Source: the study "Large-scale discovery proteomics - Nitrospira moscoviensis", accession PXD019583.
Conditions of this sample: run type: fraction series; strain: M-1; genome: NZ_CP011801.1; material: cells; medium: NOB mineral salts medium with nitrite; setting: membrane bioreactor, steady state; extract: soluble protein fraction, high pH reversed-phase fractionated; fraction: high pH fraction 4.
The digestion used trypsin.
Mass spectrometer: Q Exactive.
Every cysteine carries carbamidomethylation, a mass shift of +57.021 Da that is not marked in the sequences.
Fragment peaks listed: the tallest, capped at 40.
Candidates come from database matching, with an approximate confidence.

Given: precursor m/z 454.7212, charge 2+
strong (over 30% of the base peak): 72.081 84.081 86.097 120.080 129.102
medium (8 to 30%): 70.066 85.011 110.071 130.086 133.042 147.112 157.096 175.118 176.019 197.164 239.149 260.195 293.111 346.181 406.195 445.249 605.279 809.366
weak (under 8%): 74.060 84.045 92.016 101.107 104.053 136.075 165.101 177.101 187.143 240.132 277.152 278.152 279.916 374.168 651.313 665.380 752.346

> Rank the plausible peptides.
VGFCVGNR
Confidence: firm, 99%

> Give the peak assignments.
129.102: a2, 72.081: immonium V, 120.080: immonium F, 605.279: y5, 445.249: y4, 346.181: y3, 809.366: y7, 175.118: y1, 157.096: b2, 133.042: immonium C(cam), 752.346: y6

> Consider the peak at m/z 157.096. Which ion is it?
m/z 157.096 is b2: the first 2 residues (VG), charge 1+.

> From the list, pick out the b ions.
b2.

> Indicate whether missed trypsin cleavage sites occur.
Missed sites: 0.

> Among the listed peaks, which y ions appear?
y1, y3, y4, y5, y6 and y7.